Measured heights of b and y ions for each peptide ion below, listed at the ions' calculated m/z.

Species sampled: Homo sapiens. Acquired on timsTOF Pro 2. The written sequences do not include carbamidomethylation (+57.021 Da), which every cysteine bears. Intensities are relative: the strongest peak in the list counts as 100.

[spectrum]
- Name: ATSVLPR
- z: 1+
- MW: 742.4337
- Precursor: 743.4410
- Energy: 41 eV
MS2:
472.2766   100 <b5+>; 272.1717   98 <y2+>; 359.1925   93 <b4+>; 260.1241   89 <b3+>; 569.3293   88 <b6+>; 385.2558   61 <y3+>;
571.3562   59 <y5+>; 672.4039   45 <y6+>

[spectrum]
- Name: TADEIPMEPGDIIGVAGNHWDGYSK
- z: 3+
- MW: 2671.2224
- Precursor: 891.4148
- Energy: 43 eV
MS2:
234.1448   100 <y2+>; 417.1616   92 <b4+>; 758.8808   81 <y14++>; 1023.4729   69 <y19++>; 1071.9993   67 <y20++>; 454.2296   66 <y4+>;
1006.4377   59 <y8+>; 288.1190   58 <b3+>; 893.4314   56 <y17++>; 758.3389   54 <b7+>; 530.2457   50 <b5+>; 1516.7543   48 <y14+>;
1063.4592   45 <y9+>; 1233.5647   43 <y11+>; 957.9527   41 <y18++>; 755.3359   40 <y6+>; 892.3948   37 <y7+>; 844.9050   34 <y16++>;
627.2985   31 <b6+>; 1128.5414   27 <y21++>; 1134.4963   24 <y10+>; 1269.5668   24 <b12+>; 1290.5862   23 <y12+>; 887.3815   22 <b8+>;
702.3387   16 <y13++>; 1403.6703   15 <y13+>; 617.2860   12 <y11++>

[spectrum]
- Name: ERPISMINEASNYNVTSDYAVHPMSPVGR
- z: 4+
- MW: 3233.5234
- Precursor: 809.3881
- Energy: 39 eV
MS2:
865.4200   100 <y16++>; 1047.4891   84 <y19++>; 496.2878   78 <b4+>; 671.8246   74 <b12++>; 758.8643   70 <y14++>; 743.3868   69 <y7+>;
1083.0077   57 <y20++>; 946.9516   56 <y17++>; 428.2616   54 <y4+>; 714.3604   53 <b6+>; 664.8244   52 <y12++>; 859.9120   47 <b15++>;
614.8032   46 <b11++>; 753.3563   46 <b13++>; 535.7686   46 <b9++>; 571.2872   43 <b10++>; 708.3405   43 <y13++>; 808.3985   42 <y15++>;
827.4444   41 <b7+>; 880.4458   40 <y8+>; 810.3777   40 <b14++>; 1128.5155   40 <b20++>; 646.3341   38 <y6+>; 1141.5670   37 <b10+>;
440.7265   35 <y8++>; 1050.5513   33 <y10+>; 607.3110   32 <y11++>; 1342.6420   31 <b12+>; 1328.6416   30 <y12+>; 583.3198   28 <b5+>;
941.4873   28 <b8+>; 1003.9731   28 <y18++>; 1070.5299   21 <b9+>; 1228.5990   19 <b11+>; 1011.4653   14 <b18++>; 979.5142   8 <y9+>

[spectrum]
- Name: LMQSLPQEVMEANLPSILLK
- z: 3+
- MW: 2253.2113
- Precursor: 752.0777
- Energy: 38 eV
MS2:
260.1969   100 <y2+>; 841.4633   86 <y15++>; 486.3650   73 <y4+>; 897.5768   64 <y8+>; 968.6139   46 <y9+>; 1026.5288   43 <b9+>;
798.4178   43 <b7+>; 670.4498   42 <y6+>; 783.5339   35 <y7+>; 1157.5693   33 <b10+>; 573.3065   22 <b5+>

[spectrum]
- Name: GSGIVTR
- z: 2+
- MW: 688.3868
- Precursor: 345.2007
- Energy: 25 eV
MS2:
375.2350   100 <y3+>; 488.3191   94 <y4+>; 315.1663   76 <b4+>; 202.0822   59 <b3+>; 545.3406   58 <y5+>

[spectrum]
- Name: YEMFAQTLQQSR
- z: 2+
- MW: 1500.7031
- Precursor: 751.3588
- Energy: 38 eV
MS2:
860.4584   100 <y7+>; 293.1132   90 <b2+>; 518.2681   78 <y4+>; 732.3999   68 <y6+>; 631.3522   59 <y5+>; 931.4955   59 <y8+>;
1078.5640   53 <y9+>; 1209.6045   46 <y10+>; 390.2096   40 <y3+>; 262.1510   38 <y2+>; 642.2592   35 <b5+>; 770.3178   32 <b6+>;
424.1537   31 <b3+>; 571.2221   28 <b4+>; 871.3655   23 <b7+>; 1240.5667   14 <b10+>

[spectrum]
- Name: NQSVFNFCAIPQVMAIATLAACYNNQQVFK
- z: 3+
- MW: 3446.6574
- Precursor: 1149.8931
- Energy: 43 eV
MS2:
1181.5408   100 <b10+>; 1134.0692   94 <y20++>; 393.2496   87 <y3+>; 877.4526   80 <y7+>; 1271.5837   75 <y10+>; 690.3206   72 <b6+>;
576.2776   71 <b5+>; 1455.7050   70 <y12+>; 1306.1451   69 <y23++>; 763.4097   67 <y6+>; 997.4196   67 <b8+>; 1068.4568   60 <b9+>;
1200.5466   54 <y9+>; 1040.5160   45 <y8+>; 1556.7526   25 <y13+>; 1505.7206   10 <b13+>

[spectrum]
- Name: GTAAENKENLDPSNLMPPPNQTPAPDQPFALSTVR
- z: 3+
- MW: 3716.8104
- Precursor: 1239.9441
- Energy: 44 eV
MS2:
1017.0262   100 <y19++>; 672.3311   80 <b7+>; 1350.6321   70 <b26++>; 1288.1523   58 <y24++>; 891.9200   55 <b17++>; 843.3936   54 <b16++>;
699.8724   52 <y13++>; 968.4998   49 <y18++>; 462.2671   43 <y4+>; 1143.5277   42 <b11+>; 575.3511   41 <y5+>; 1685.7799   39 <b16+>;
1082.5464   38 <y20++>; 1160.5474   34 <b22++>; 801.3737   33 <b8+>; 1240.5804   32 <b12+>; 915.4166   30 <b9+>; 890.5094   29 <y8+>;
1028.5007   28 <b10+>; 1230.6477   19 <y11+>; 1018.5680   18 <y9+>; 1441.6554   17 <b14+>; 1536.7220   14 <b29++>

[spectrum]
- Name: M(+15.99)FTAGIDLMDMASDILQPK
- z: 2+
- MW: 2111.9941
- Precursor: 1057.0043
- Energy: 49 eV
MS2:
1117.5558   100 <y10+>; 467.1959   86 <b4+>; 485.3082   82 <y4+>; 637.3014   80 <b6+>; 996.4529   72 <b9+>; 372.2242   67 <y3+>;
396.1588   65 <b3+>; 871.4883   65 <y8+>; 244.1656   64 <y2+>; 800.4512   62 <y7+>; 865.4124   58 <b8+>; 1002.5289   52 <y9+>;
524.2173   44 <b5+>; 1248.5963   44 <y11+>; 1361.6803   38 <y12+>; 1476.7073   37 <y13+>; 1111.4799   35 <b10+>; 713.4192   32 <y6+>;
752.3284   28 <b7+>